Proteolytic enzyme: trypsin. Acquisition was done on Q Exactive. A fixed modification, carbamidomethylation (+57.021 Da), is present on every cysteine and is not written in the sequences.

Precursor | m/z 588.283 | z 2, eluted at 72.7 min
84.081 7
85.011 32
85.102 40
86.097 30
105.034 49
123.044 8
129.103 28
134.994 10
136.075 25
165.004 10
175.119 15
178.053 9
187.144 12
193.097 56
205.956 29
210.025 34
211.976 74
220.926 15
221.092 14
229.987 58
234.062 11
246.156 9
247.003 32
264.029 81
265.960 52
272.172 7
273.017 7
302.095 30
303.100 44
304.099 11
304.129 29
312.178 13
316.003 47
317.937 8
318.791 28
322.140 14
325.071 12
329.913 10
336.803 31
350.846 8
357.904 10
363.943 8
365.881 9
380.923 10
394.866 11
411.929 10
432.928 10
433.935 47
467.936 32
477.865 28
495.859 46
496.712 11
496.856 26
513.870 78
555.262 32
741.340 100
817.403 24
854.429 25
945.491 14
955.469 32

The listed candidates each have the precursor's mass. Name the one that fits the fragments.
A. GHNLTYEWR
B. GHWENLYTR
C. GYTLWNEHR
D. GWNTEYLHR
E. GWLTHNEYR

GYTLWNEHR, labeled C.

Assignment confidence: almost certain, 99%
Marked peaks:
741.34  y5
193.10  a2
555.26  y4
955.47  y7
86.10  imm L/I
304.13  b3-H2O
136.08  imm Y
854.43  y6
175.12  y1
322.14  b3
221.09  b2
312.18  y2